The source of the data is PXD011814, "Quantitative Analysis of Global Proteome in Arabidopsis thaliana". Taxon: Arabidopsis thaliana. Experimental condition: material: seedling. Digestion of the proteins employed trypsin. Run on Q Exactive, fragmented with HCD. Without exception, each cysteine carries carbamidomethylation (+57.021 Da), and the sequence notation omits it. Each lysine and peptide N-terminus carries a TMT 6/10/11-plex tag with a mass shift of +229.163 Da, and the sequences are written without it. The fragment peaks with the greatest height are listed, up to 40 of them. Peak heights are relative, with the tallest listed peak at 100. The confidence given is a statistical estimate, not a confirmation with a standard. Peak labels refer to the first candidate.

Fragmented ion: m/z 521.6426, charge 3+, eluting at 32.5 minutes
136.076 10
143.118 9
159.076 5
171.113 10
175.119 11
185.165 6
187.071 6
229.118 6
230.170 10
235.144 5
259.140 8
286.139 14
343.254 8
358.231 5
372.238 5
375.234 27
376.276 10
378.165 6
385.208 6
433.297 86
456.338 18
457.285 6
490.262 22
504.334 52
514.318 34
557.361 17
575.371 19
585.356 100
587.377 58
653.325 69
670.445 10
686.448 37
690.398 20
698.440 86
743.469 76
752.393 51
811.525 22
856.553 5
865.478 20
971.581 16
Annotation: 136.076 Imm-Y; 143.118 int(AV-CO); 171.113 int(AV); 175.119 y1; 229.118 int(DI); 230.170 whole tag; 358.231 b2; 375.234 y3; 378.165 int(VYD); 490.262 y4; 514.318 b4; 557.361 a5; 585.356 b5; 653.325 y5; 670.445 a6; 698.440 b6; 752.393 y6; 811.525 b7; 865.478 y7
Best hit: GAVGALLVYDISR (confidence 75%) / GAVGALLVYDVTR (confidence 15%)
Precursor neutral mass: 1561.906 Da